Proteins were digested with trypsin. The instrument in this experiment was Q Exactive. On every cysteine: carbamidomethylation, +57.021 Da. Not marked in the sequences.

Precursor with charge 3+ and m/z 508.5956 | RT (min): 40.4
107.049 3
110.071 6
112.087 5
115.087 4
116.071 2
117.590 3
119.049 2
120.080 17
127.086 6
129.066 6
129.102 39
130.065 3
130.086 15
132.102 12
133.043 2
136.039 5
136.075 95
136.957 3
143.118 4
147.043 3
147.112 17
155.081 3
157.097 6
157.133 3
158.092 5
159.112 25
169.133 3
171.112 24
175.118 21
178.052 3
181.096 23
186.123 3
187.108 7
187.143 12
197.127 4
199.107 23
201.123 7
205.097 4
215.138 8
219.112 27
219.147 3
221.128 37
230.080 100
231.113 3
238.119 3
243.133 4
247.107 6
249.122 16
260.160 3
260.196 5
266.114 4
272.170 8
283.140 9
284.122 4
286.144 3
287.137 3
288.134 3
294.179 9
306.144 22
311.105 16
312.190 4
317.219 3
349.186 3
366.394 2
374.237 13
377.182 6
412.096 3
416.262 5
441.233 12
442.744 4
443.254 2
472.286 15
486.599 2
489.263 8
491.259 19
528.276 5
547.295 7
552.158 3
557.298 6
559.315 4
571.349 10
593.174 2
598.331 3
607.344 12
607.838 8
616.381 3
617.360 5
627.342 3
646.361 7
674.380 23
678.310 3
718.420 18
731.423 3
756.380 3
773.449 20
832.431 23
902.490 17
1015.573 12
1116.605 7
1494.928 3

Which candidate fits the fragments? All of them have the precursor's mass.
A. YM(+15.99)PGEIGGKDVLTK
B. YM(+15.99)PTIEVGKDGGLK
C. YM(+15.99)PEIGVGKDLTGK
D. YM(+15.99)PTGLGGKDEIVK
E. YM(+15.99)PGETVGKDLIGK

B fits best.

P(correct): 0.99
Fragment matches: 147.11 y1 +K | 260.20 y2 +L | 317.22 y3 +G | 159.11 y3^2 | 374.24 y4 +G | 489.26 y5 +D | 617.36 y6 +K | 674.38 y7 +G | 773.45 y8 +V | 902.49 y9 +E | 1015.57 y10 +I | 607.34 y12^2 +PT | 311.11 b2 +YM(+15.99) | 129.10 y1-H2O | 130.09 y1-NH3 | 442.74 y9-H2O^2 | 598.33 y12-H2O^2 | 247.11 b2-CH4SO | 294.18 int(PTI-H2O) | 312.19 int(PTI) | 441.23 int(PTIE) | 136.08 Y immonium